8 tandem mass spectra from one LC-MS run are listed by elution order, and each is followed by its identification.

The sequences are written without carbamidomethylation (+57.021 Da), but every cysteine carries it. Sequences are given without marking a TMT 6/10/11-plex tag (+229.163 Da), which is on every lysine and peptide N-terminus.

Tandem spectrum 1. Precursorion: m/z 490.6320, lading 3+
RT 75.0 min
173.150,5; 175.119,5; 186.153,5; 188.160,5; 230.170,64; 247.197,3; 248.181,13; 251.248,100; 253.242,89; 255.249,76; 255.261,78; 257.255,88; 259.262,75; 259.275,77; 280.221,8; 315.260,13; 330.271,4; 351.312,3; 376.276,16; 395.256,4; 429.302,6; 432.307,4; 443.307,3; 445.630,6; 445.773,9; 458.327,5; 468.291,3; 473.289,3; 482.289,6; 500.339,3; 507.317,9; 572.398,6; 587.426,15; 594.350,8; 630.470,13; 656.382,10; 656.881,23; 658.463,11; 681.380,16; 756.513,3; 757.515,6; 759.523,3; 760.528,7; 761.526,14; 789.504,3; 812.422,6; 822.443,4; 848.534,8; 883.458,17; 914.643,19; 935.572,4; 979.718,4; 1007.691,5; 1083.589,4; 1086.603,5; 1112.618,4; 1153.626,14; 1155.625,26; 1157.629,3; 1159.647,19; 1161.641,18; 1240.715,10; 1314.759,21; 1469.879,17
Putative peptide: KAMSSMK
How sure: fairly confident
Alternative assignments: none found
Theoretical neutral mass: 1468.8714 Da
Precursor error: +1.9 ppm
Measured neutral mass: 1468.874 Da
Ion assignments:
  230.170 tag ion
  376.276 y1+
  395.256 b3++
  482.289 b5++
  507.317 y2+
  587.426 b1+
  594.350 y3+
  630.470 a2+
  658.463 b2+
  681.380 y4+
  789.504 b3+
  812.422 y5+
  883.458 y6+
  1469.879 p+

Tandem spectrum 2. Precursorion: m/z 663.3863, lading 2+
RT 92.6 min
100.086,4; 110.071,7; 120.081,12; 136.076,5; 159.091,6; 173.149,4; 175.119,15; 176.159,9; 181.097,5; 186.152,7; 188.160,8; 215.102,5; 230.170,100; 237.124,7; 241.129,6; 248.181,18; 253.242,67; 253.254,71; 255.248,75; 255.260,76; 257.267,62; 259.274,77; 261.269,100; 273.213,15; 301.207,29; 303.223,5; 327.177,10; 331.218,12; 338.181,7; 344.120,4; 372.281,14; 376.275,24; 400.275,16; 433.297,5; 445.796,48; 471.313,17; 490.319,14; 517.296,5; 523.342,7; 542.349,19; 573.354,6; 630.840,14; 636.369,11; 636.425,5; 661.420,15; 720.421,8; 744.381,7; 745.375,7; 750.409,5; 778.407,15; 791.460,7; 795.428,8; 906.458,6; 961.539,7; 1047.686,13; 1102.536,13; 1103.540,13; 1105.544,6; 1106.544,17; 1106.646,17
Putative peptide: AVAAFM[Oxidation]GGK
How sure: fairly confident
Alternative assignments: none found
Theoretical neutral mass: 1324.7579 Da
Precursor error: +0.1 ppm
Measured neutral mass: 1324.758 Da
Ion assignments:
  120.081 imm F
  230.170 tag ion
  273.213 a1+
  301.207 b1+
  372.281 a2+
  376.275 y1+
  400.275 b2+
  433.297 y2+
  471.313 b3+
  490.319 y3+
  542.349 b4+
  573.354 y4-CH4SO+
  720.421 y5-CH4SO+
  791.460 y6-CH4SO+

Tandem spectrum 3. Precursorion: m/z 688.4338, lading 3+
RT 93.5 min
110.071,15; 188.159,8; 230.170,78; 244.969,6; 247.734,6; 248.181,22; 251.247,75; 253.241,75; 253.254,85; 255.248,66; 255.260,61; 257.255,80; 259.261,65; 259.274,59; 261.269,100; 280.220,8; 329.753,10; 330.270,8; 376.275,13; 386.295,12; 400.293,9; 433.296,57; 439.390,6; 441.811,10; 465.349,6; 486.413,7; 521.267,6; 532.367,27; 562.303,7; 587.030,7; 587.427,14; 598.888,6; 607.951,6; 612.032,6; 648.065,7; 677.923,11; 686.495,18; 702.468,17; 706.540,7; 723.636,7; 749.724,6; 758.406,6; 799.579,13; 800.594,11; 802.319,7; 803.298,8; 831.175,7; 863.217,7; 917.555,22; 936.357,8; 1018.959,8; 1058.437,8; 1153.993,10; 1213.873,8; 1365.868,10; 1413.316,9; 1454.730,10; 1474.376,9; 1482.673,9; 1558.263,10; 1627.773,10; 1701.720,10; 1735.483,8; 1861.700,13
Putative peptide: KVIM[Oxidation]VTGGTGLVGK
How sure: fairly confident
Alternative assignments: none found
Theoretical neutral mass: 2062.2793 Da
Precursor error: +0.1 ppm
Measured neutral mass: 2062.280 Da
Ion assignments:
  230.170 tag ion
  376.275 y1+
  400.293 b3++
  433.296 y2+
  532.367 y3+
  587.427 b1+
  686.495 b2+
  702.468 y5+
  799.579 b3+
  917.555 y8+

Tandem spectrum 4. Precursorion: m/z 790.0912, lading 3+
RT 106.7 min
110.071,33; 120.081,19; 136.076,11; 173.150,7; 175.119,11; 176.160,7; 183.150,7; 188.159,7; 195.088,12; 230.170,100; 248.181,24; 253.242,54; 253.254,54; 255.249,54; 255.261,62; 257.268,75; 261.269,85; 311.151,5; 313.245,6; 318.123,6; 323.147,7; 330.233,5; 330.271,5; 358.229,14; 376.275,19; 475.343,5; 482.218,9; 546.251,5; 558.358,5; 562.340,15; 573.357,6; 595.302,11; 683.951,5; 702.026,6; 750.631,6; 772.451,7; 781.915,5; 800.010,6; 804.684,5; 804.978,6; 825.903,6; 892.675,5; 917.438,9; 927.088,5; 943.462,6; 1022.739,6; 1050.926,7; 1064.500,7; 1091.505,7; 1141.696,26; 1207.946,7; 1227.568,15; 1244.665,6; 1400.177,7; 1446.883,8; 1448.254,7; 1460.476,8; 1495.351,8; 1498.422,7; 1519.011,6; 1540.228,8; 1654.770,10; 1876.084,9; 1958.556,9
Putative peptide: QKPLTDYFQGHIFCR
How sure: confident
Alternative assignments: none found
Theoretical neutral mass: 2367.2564 Da
Precursor error: -1.9 ppm
Measured neutral mass: 2367.252 Da
Ion assignments:
  110.071 imm H
  120.081 imm F
  136.076 imm Y
  175.119 y1+
  230.170 tag ion
  318.123 y2-NH3+
  330.233 a1+
  358.229 b1+
  482.218 y3+
  562.340 b6-H2O++
  595.302 y4+
  917.438 y7+
  1064.500 y8+
  1141.696 b6+
  1227.568 y9+

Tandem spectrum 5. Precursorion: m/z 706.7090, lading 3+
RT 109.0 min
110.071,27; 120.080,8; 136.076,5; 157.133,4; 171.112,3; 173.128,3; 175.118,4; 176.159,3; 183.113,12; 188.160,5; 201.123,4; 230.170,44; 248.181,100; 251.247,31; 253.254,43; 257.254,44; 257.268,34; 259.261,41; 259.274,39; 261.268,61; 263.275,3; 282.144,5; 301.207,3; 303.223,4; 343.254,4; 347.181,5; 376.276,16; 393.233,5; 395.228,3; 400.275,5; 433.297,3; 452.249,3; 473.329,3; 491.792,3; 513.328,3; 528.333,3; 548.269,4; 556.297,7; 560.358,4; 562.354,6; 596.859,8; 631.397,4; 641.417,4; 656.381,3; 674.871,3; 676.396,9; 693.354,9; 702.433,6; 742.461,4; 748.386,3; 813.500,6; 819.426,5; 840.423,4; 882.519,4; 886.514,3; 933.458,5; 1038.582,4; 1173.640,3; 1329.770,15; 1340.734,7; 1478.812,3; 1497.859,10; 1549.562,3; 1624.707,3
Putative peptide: YYHFNPTSIAATM[Oxidation]K
How sure: fairly confident
Alternative assignments: none found
Theoretical neutral mass: 2117.1021 Da
Precursor error: +1.4 ppm
Measured neutral mass: 2117.105 Da
Ion assignments:
  110.071 imm H
  120.080 imm F
  136.076 imm Y
  230.170 tag ion
  347.181 b3++
  376.276 y1+
  393.233 b1+
  556.297 b2+
  560.358 y3-CH4SO+
  631.397 y4-CH4SO+
  693.354 b3+
  702.433 y5-CH4SO+
  840.423 b4+

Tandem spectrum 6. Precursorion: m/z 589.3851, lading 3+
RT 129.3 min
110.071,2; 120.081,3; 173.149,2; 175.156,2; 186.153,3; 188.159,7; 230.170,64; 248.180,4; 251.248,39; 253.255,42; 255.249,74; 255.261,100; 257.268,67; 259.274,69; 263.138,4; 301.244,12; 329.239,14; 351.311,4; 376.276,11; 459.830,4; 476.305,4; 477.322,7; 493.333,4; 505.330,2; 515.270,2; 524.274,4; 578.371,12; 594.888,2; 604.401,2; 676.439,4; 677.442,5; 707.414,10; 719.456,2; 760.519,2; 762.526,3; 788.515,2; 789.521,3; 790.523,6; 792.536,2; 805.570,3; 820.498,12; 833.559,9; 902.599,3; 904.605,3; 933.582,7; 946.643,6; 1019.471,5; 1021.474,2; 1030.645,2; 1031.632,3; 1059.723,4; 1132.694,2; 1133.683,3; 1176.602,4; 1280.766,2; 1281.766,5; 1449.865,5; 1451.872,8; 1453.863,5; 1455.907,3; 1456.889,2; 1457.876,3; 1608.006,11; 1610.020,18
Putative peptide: VFKLLETTK
How sure: confident
Alternative assignments: none found
Theoretical neutral mass: 1765.1322 Da
Precursor error: +0.7 ppm
Measured neutral mass: 1765.133 Da
Ion assignments:
  120.081 imm F
  230.170 tag ion
  301.244 a1+
  329.239 b1+
  376.276 y1+
  476.305 b2+
  477.322 y2+
  578.371 y3+
  594.888 b6++
  707.414 y4+
  719.456 y8++
  805.570 a3+
  820.498 y5+
  833.559 b3+
  933.582 y6+
  946.643 b4+
  1059.723 b5+

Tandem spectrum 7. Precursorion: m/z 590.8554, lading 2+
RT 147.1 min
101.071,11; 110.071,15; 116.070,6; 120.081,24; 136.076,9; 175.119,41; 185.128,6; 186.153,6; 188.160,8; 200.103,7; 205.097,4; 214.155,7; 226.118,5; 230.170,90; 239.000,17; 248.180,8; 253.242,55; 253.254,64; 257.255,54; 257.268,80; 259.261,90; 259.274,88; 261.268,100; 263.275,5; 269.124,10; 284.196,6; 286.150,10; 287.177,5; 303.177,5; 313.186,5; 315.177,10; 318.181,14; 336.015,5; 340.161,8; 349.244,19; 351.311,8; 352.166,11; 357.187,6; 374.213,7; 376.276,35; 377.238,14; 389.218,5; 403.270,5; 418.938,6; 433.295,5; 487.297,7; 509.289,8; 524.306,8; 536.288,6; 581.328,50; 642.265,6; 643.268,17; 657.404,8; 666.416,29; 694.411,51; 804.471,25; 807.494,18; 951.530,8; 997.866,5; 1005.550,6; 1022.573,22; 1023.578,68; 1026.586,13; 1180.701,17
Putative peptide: FFGLLAQR
How sure: confident
Alternative assignments: none found
Theoretical neutral mass: 1179.6967 Da
Precursor error: -0.4 ppm
Measured neutral mass: 1179.696 Da
Ion assignments:
  101.071 imm Q
  120.081 imm F
  175.119 y1+
  230.170 tag ion
  284.196 internal GLL
  286.150 y2-NH3+
  303.177 y2+
  313.186 internal LAQ
  318.181 internal FGL
  349.244 a1+
  357.187 y3-NH3+
  374.213 y3+
  377.238 b1+
  487.297 y4+
  524.306 b2+
  581.328 b3+
  657.404 y6+
  666.416 a4+
  694.411 b4+
  804.471 y7+
  807.494 b5+
  1180.701 p+

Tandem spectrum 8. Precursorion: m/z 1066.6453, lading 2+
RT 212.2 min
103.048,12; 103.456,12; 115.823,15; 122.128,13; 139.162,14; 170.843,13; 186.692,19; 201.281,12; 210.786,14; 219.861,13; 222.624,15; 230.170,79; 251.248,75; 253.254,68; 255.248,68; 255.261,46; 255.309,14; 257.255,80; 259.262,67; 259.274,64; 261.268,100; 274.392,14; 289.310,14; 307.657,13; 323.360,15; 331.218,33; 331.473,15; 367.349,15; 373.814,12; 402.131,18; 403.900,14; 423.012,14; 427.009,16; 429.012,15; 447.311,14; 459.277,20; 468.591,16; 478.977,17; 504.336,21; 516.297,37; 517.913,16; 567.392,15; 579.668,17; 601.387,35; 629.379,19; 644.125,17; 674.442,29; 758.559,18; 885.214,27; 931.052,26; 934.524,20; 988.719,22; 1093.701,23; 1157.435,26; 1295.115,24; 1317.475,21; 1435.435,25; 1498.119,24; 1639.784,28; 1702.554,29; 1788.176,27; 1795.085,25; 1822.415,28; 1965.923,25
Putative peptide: TQGIFGTIGQLLGLQK
How sure: fairly confident
Alternative assignments: none found
Theoretical neutral mass: 2131.2771 Da
Precursor error: -0.5 ppm
Measured neutral mass: 2131.276 Da
Ion assignments:
  230.170 tag ion
  331.218 b1+
  459.277 b2+
  504.336 y2+
  516.297 b3+
  601.387 a4+
  629.379 b4+
  674.442 y4+
  934.524 b7+

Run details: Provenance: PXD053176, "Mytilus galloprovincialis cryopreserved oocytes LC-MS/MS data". Biological source: Mytilus galloprovincialis. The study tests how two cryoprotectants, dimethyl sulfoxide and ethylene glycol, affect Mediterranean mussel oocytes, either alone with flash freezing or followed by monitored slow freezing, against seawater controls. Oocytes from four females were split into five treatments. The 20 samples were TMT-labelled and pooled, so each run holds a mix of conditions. Experimental condition: material: oocytes; multiplexed conditions: seawater control, DMSO 1.5 M, ethylene glycol 1.5 M, each cryoprotectant with flash freezing or monitored slow freezing; fraction: 8. Enzyme used for proteolysis: trypsin. Mass spectrometer: LTQ Orbitrap Elite.